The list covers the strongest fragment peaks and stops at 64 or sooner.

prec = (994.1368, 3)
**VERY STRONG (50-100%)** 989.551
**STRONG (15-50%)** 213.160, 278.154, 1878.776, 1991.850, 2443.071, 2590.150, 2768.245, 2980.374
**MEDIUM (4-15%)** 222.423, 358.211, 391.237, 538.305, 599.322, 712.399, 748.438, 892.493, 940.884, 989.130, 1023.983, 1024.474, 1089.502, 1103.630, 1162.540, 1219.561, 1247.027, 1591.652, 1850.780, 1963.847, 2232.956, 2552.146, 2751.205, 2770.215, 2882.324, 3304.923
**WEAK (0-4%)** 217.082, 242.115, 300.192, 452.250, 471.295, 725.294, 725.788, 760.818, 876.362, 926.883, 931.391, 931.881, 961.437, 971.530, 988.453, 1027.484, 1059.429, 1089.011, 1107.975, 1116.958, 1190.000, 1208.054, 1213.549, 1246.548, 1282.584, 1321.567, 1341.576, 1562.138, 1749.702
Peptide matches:
#1 VLSEDNFESLYNAAASEIPGSPIFIMK with a calcium ion in place of two protons (+37.947 Da); the site is not settled [40%]
Peak identities: b2 = 213.160 | internal SE = 217.082 | internal PGS = 242.115 | y2 = 278.154 | b3 = 300.192 | internal PIF = 358.211 | y3 = 391.237 | internal PGSPI = 452.250 | internal PIFI = 471.295 | y4 = 538.305 | y6 = 748.438 | y8 = 892.493 | y9-H2O = 971.530 | p-NH3 3+ = 988.453 | y9 = 989.551 | b14 = 1591.652 | b16 = 1749.702 | a17 = 1850.780 | b17 = 1878.776 | a18 = 1963.847 | b18 = 1991.850 | b21 = 2232.956 | b23 = 2443.071 | y23 = 2552.146 | b24 = 2590.150 | y25-NH3 = 2751.205 | y25 = 2768.245 | p = 2980.374

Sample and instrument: Sample species: Sordaria macrospora. Cleavage enzyme: trypsin. Data were collected on Q Exactive HF. Peaks come from MaxQuant's processed lists, in which most multiply charged fragments are given as 1+.